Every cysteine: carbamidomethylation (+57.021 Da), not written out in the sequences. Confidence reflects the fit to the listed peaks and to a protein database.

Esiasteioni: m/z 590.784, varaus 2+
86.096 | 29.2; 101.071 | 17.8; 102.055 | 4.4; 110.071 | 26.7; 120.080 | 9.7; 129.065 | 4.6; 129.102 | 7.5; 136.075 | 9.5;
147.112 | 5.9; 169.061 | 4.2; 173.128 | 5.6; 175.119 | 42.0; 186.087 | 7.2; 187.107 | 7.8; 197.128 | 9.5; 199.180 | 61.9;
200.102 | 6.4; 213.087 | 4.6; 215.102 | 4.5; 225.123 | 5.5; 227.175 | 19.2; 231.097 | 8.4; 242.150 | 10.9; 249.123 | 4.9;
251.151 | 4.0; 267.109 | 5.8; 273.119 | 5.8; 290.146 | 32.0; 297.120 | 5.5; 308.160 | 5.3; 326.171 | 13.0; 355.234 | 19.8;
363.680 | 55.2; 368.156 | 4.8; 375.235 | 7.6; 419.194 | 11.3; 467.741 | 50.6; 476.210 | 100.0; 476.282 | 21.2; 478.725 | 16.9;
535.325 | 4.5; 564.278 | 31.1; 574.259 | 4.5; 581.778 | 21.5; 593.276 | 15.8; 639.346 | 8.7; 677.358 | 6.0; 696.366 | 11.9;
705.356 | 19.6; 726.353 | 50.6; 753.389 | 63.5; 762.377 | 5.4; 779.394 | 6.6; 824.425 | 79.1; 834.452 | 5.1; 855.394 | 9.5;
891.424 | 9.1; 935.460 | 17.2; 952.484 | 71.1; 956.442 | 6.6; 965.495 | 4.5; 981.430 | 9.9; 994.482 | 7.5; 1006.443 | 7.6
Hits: {"[Gln->pyro-Glu]-QITEHLGEDR": "99%"}
Modifications: cyclisation to pyroglutamate on the N-terminus | Elemental formula: C49H77N15O19 | Calculated mass: 1179.5520 Da | Explained intensity: 46% | Backbone bonds with an ion: 7 of 9 | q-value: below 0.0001 | Precursor neutral mass: 1179.553 Da | Order not fixed by the main ion series: Q1-I2, H5-L6
Assignments: 86.096 imm L/I, 101.071 imm Q, 102.055 imm E, 110.071 imm H, 175.119 y1, 197.128 a2, 213.087 internal-TE-H2O, 225.123 b2, 231.097 internal-TE, 251.151 internal-HL, 267.109 internal-EH, 273.119 y2-NH3, 290.146 y2, 308.160 b3-H2O, 326.171 b3, 363.680 y6++, 368.156 internal-TEH, 476.210 y4, 478.725 y8++, 574.259 b5-H2O, 581.778 prec-H2O++, 677.358 a6, 705.356 b6, 726.353 y6, 762.377 b7, 855.394 y7, 891.424 b8, 956.442 y8, 1006.443 b9
Likely co-fragmented peptide: IIQAGGYTSIR [z=2] - 227.175 b2, 355.234 b3, 375.235 y3, 476.282 y4, 639.346 y5, 696.366 y6, 753.389 y7, 824.425 y8, 952.484 y9

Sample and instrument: Sample: Prevotella intermedia ATCC 25611 = DSM 20706. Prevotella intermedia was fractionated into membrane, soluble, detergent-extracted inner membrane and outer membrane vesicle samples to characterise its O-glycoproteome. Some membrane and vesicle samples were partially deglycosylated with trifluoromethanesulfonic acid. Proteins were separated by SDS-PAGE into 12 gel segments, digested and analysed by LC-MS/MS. Sample conditions: strain: ATCC 25611. Digestion was done with trypsin. Data acquired on Orbitrap Fusion Lumos.